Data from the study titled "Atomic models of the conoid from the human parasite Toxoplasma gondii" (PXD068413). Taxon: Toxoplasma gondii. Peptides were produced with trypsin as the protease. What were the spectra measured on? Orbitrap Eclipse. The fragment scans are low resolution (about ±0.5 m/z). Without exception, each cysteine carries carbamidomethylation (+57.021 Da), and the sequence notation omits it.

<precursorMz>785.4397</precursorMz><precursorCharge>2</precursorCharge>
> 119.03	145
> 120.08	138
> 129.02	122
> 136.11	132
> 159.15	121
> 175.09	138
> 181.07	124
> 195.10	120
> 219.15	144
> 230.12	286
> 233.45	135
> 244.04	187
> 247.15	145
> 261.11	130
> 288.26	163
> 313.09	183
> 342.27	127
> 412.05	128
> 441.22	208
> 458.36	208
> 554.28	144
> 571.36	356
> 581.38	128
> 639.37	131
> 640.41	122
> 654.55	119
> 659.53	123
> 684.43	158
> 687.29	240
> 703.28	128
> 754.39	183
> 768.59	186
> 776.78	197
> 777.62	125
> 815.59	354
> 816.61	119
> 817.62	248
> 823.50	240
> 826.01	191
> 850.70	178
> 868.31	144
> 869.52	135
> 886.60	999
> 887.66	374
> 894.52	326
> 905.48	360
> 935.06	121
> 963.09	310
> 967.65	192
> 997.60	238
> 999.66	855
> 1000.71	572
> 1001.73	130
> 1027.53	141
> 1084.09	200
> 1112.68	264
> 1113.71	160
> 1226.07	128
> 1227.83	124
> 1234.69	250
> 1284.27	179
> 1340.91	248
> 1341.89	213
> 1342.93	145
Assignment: TQNNLLAQNTALLR, confident
Mods: none
Intensity explained: 48%
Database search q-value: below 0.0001
Residues whose order the peaks leave open: T1-Q2, T10-L12
Matched peaks: y1 +R = 175.09; y2 +L = 288.26; y6 = 687.29; y7 +Q = 815.59; y8 +A = 886.60; y9 +L = 999.66; y10 +L = 1112.68; y12 +NN = 1340.91; b2 +TQ = 230.12; b4 +NN = 458.36; b5 +L = 571.36; b6 +L = 684.43; b9 +AQN = 997.60; b4-NH3 = 441.22; b5-NH3 = 554.28; parent-H2O++ = 776.78; y7 isotope = 816.61; y8 isotope = 887.66; y9 isotope = 1000.71; y10 isotope = 1113.71; y12 isotope = 1341.89